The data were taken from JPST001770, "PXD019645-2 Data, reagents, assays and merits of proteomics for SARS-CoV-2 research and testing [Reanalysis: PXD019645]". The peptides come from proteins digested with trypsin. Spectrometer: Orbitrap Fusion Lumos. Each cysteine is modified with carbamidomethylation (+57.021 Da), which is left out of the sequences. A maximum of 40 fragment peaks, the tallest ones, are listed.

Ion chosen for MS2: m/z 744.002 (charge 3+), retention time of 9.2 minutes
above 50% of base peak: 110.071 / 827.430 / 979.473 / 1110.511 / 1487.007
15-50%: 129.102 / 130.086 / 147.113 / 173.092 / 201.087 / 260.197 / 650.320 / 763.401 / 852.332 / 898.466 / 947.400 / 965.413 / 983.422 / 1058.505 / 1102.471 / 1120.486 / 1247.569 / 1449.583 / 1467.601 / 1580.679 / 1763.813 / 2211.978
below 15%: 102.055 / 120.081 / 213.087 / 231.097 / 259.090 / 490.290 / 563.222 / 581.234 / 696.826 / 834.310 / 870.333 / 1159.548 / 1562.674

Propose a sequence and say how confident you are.
EEAHNMGTIHMSEICTELK
Match confidence: near certain, 99%

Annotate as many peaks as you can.
  102.055 a1
  110.071 imm(H)
  129.102 y1-H2O
  130.086 y1-NH3
  147.113 y1
  173.092 internal-EA-CO
  201.087 internal-EA
  231.097 a2
  259.090 b2
  260.197 y2
  490.290 y4
  563.222 b5-H2O
  581.234 b5
  650.320 y5
  763.401 y6
  852.332 b8-H2O
  870.333 b8
  965.413 b9-H2O
  979.473 y8
  983.422 b9
  1102.471 b10-H2O
  1110.511 y9
  1120.486 b10
  1247.569 y10
  1449.583 b13-H2O
  1467.601 b13
  1562.674 b14-H2O
  1580.679 b14
  1763.813 y15